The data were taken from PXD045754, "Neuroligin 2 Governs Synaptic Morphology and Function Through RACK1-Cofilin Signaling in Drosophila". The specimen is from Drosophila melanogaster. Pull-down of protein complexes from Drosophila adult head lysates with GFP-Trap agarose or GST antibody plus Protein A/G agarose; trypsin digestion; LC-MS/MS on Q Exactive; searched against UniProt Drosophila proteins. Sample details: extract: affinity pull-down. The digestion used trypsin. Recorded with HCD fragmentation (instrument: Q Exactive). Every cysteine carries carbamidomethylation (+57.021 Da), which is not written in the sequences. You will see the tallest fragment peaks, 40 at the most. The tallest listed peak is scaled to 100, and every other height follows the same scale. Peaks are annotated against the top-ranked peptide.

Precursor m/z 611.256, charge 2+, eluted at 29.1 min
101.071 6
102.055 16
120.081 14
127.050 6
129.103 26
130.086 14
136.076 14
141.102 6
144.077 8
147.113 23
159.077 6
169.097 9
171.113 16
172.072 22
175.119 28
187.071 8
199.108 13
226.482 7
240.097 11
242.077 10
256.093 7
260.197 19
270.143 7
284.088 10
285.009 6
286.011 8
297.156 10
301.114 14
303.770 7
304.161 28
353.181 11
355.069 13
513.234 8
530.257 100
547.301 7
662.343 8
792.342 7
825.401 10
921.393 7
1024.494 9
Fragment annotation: 102.055 is imm(E); 120.081 is imm(F); 144.077 is a2; 159.077 is GE-CO internal; 172.072 is b2; 175.119 is y1; 187.071 is GE internal; 284.088 is b3-NH3; 301.114 is b3; 304.161 is y2; 513.234 is y4-NH3; 530.257 is y4; 921.393 is y7
Proposed peptide: NGEEFDPEER
Estimated probability: 99%
Modifications: none | Chemical formula: C50H72N14O22 | Theoretical neutral mass: 1220.4946 Da | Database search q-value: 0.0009 | Neutral mass: 1220.497 Da | Order not fixed by the main ion series: N1-G2, E4-D6, P7-E8